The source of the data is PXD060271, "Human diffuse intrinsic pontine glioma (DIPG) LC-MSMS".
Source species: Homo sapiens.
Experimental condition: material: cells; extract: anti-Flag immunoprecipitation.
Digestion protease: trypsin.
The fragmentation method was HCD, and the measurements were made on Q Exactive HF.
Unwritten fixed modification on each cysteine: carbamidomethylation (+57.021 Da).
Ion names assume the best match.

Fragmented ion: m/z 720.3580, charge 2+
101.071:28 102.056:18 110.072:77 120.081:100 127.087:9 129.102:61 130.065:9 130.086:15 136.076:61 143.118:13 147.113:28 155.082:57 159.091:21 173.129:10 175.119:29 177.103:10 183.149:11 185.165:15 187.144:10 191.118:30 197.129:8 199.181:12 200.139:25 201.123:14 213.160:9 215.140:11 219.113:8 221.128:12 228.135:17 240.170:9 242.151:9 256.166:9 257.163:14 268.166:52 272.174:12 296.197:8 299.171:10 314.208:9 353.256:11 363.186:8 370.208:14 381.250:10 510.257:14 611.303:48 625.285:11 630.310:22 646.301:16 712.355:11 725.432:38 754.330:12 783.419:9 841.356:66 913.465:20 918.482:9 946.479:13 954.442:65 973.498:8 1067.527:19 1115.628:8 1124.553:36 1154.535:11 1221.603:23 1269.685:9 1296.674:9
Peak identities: y1 +K (147.113), y3 +SE (363.186), y4 +F (510.257), y5 +D (625.285), y6 +E (754.330), y7 +S (841.356), y8 +I (954.442), y9 +I (1067.527), y10 +G (1124.553), y11 +P (1221.603), y11 2+ (611.303), b2 +AF (219.113), y1-H2O (129.102), y1-NH3 (130.086), a2 (191.118), int(PGI) (268.166), int(IIS-H2O) (296.197), int(IIS) (314.208), int(PGII) (381.250), imm E (102.056), imm F (120.081)
Possible sequences: {"AFPGIISEDFSEK": "very strong, 99%"}
Molecular formula: C66H98N14O22; Calculated mass: 1438.6980 Da; Error: +2.4 ppm; Share of listed intensity explained: 47%; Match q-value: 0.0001